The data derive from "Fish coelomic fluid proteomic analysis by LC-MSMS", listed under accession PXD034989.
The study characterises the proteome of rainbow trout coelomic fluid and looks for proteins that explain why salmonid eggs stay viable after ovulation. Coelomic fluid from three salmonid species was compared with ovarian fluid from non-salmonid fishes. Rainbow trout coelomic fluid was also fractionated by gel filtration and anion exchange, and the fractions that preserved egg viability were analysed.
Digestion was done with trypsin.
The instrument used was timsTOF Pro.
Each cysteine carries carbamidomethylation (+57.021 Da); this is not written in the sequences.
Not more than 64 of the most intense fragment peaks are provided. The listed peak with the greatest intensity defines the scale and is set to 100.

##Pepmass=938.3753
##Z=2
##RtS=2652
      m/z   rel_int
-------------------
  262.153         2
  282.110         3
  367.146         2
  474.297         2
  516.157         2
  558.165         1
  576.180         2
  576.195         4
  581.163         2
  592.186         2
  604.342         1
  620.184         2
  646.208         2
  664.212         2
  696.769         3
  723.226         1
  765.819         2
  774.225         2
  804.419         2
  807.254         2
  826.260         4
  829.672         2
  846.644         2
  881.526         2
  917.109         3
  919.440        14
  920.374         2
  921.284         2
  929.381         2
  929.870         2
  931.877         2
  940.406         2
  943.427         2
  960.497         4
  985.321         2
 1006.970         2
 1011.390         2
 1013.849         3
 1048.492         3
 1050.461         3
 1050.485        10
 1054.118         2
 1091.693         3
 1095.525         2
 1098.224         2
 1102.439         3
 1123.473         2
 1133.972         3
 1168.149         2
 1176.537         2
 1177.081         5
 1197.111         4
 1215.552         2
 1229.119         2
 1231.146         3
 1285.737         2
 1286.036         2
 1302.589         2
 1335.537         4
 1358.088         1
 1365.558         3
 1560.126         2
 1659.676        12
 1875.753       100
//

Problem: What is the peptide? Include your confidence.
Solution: SEEDDSYMDSNEIVSR (high)

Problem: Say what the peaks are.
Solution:
1875.753  prec
919.440  y8
1659.676  y14
1050.485  y9
826.260  b7
929.381  prec-H2O++
929.870  prec-NH3++
576.180  b5
262.153  y2
474.297  y4
765.819  y13++
804.419  y7
558.165  b5-H2O

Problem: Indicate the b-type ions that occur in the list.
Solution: b5 and b7.

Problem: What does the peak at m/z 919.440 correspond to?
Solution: For m/z 919.440, the assignment is y8: the last 8 residues (DSNEIVSR), charge 1+.

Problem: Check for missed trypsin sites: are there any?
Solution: The peptide contains none.